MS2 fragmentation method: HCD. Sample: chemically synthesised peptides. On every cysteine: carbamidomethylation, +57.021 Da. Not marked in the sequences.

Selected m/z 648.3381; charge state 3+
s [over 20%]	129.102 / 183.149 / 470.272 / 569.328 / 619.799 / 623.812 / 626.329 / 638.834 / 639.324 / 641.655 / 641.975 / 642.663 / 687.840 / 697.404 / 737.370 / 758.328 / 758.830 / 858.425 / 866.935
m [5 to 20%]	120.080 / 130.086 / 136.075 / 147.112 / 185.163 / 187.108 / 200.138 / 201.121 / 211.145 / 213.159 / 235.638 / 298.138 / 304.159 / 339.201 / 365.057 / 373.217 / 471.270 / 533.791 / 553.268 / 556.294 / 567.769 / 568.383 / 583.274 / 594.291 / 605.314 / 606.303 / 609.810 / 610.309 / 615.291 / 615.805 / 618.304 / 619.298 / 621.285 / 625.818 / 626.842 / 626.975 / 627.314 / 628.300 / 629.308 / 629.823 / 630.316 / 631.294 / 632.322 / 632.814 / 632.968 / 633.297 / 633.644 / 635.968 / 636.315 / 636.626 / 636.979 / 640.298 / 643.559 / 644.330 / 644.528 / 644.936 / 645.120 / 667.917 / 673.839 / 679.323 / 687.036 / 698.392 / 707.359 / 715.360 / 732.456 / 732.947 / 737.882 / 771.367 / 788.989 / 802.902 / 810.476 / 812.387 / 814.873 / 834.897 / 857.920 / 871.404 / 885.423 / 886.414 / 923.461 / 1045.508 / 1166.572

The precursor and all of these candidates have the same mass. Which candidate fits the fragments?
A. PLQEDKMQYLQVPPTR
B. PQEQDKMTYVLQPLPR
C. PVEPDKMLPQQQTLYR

Answer A: PLQEDKMQYLQVPPTR. The matched b and y ions number 13 for A, 0 for B and 1 for C.

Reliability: firm, 99%
Ions assigned: 373.217 y3+ | 470.272 y4+ | 235.638 y4++ | 697.404 y6+ | 810.476 y7+ | 802.902 y13++ | 866.935 y14++ | 211.145 b2+ | 339.201 b3+ | 583.274 b5+ | 623.812 b10++ | 687.840 b11++ | 737.370 b12++ | 857.920 y14-H2O++ | 858.425 y14-NH3++ | 615.291 b10-NH3++ | 679.323 b11-NH3++ | 183.149 a2+ | 642.663 parent-NH3+++ | 136.075 imm. Y